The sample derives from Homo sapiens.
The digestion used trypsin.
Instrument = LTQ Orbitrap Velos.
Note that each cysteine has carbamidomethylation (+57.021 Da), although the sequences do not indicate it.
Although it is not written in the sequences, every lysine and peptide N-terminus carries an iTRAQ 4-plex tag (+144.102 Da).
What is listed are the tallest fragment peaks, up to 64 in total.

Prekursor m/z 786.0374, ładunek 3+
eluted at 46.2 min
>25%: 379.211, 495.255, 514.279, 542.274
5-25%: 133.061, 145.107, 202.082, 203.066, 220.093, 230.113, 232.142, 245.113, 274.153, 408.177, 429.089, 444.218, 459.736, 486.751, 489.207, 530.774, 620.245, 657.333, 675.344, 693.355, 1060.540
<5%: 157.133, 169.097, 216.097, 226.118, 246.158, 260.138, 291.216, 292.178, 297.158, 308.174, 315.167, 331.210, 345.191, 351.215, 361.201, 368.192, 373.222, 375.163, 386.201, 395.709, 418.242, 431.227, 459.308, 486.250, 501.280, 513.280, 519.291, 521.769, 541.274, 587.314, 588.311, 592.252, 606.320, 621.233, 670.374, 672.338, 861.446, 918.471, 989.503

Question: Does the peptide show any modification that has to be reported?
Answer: No, nothing to report.

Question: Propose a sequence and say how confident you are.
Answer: {"SVSTSSPAGAAIASTSGASNNSSSN": 0.99}

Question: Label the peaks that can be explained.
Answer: y1 = 133.061, y2 = 220.093, b1 = 232.142, b2 = 331.210, b3 = 418.242, b4 = 519.291, b5 = 606.320, b6 = 693.355, b8 = 861.446, b9 = 918.471, b10 = 989.503, b11 = 1060.540, y2-H2O = 202.082, y2-NH3 = 203.066, b4-H2O = 501.280, b5-H2O = 588.311, b6-H2O = 675.344

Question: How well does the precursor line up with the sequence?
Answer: Calculation gives m/z 786.0375, hence an error of -0.2 ppm.

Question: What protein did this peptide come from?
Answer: Serine/threonine-protein kinase tousled-like 2 (TLK2, Q86UE8), residues 748 to 772.

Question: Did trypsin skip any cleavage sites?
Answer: Count: 0.

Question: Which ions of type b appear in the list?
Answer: b1, b2, b3, b4, b5, b6, b8, b9, b10 and b11.